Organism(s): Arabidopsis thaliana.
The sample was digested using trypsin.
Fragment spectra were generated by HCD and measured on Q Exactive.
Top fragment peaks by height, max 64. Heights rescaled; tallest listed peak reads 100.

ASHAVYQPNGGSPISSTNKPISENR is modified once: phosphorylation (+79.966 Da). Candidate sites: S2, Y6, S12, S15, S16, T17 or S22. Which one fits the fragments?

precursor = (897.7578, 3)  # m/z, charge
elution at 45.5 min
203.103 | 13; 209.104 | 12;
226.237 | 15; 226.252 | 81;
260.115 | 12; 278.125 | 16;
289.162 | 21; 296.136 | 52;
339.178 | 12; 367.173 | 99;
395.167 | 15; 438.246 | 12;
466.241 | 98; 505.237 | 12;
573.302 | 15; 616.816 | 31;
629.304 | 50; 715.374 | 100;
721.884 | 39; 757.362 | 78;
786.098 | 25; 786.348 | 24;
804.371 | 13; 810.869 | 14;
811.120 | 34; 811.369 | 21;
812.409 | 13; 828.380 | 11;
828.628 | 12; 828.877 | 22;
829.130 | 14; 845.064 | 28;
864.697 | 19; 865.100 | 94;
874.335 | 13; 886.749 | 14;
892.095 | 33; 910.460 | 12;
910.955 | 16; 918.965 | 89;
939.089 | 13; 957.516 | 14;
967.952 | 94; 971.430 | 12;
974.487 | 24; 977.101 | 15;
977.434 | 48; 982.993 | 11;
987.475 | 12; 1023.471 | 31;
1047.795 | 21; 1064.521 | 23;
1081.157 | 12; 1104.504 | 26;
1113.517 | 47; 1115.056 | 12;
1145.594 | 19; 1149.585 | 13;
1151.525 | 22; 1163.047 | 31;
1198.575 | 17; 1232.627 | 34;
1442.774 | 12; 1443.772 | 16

What is seen for y11^2 at 616.816, y13^2 at 721.884 and y11 at 1232.627 fits S12 and does not fit S15. There is a fit between y11^2 at 616.816, y13^2 at 721.884 and y11 at 1232.627 and S12, and none between y11^2 at 616.816, y13^2 at 721.884 and y11 at 1232.627 and S16. S12, not T17, is consistent with y11^2 at 616.816, y13^2 at 721.884 and y11 at 1232.627. The site is S12: ASHAVYQPNGGS(ph)PISSTNKPISENR.

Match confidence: 0.99
Ions assigned: [(289.162, "y2"), (505.237, "y4"), (715.374, "y6"), (957.516, "y8"), (1145.594, "y10"), (573.302, "y10^2"), (1232.627, "y11"), (616.816, "y11^2"), (1442.774, "y13"), (721.884, "y13^2"), (967.952, "y18^2"), (1113.517, "y20^2"), (1163.047, "y21^2"), (1198.575, "y22^2"), (845.064, "y23^3"), (296.136, "b3"), (367.173, "b4"), (466.241, "b5"), (629.304, "b6"), (757.362, "b7"), (918.965, "y18-H3PO4^2"), (982.993, "y19-H3PO4^2"), (1023.471, "y19-NH3^2"), (1064.521, "y20-H3PO4^2"), (1104.504, "y20-H2O^2"), (1149.585, "y22-H3PO4^2"), (278.125, "b3-H2O"), (1151.525, "b12-H3PO4"), (339.178, "a4"), (438.246, "a5"), (865.100, "precursor-H3PO4^3"), (209.104, "internal HA"), (1443.772, "y13+i")]